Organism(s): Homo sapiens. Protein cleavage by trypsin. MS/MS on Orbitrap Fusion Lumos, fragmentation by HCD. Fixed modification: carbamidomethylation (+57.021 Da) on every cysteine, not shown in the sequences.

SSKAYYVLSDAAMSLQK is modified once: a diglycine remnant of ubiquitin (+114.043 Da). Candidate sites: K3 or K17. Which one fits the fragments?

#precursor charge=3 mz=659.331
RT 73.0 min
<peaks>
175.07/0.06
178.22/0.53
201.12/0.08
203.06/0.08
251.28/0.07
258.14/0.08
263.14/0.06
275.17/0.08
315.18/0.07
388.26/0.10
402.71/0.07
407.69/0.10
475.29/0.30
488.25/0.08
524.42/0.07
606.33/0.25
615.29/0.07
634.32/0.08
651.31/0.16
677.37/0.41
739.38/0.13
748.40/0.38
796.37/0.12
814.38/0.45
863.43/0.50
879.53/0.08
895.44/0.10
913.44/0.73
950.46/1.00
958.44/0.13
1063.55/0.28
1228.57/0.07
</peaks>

The fragment evidence, y8 at 863.43, b7 at 913.44 and y9 at 950.46, agrees with K3 but not with K17. K3 is the modified position, so the peptide reads SSK[GG]AYYVLSDAAMSLQK.

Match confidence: 99%
Fragment assignments: y9 950.46, b7 913.44, y8 863.43, b6 814.38, y6 677.37, y7 748.40, y4 475.29, y10 1063.55, y5 606.33, b5 651.31, b6-H2O 796.37, y3 388.26, b7-H2O 895.44, b6++ 407.69, b4 488.25, y2-NH3 258.14, int(LS) 201.12, y2 275.17, int(YV) 263.14, b2 175.07